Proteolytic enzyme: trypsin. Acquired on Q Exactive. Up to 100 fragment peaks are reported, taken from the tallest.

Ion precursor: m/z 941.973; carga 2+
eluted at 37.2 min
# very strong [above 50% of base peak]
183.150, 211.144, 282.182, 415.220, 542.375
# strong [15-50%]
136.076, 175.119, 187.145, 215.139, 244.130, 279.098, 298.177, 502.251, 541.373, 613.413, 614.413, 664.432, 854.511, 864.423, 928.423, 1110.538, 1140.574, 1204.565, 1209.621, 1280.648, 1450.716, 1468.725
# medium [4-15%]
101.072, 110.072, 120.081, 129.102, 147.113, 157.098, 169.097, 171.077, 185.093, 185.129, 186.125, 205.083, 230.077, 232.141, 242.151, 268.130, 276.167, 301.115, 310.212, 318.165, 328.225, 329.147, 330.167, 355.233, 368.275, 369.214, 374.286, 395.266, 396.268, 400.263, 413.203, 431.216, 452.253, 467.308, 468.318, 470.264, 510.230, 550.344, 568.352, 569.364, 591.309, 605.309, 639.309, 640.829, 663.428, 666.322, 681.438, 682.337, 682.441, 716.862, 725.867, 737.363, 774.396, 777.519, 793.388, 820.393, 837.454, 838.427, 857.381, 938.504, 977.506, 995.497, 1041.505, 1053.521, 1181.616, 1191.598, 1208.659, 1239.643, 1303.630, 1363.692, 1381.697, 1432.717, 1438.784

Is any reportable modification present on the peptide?
No, none.

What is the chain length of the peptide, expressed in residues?
Its length is 19 residues.

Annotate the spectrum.
205.083,y2
318.165,y3
415.220,y4
502.251,y5
215.139,b2
330.167,b3
431.216,b4
837.454,b8
938.504,b9
1053.521,b10
1110.538,b11
1209.621,b12
605.309,b12++
1280.648,b13
640.829,b13++
1381.697,b14
1468.725,b15
413.203,b4-H2O
1191.598,b12-H2O
1363.692,b14-H2O
1450.716,b15-H2O
725.867,b15-H2O++
774.396,b16-H2O++
187.145,a2
1181.616,a12
282.182,int(PLA)
298.177,int(SPL)
369.214,int(SPLA)
110.072,Imm-H

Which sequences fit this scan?
TLDTLGVHTDGVATSPLAD (99%)

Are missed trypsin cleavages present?
No, none.

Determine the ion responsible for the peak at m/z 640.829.
The peak at m/z 640.829 comes from b13++, that is, the first 13 residues (TLDTLGVHTDGVA), charge 2+.

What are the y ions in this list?
y2, y3, y4 and y5.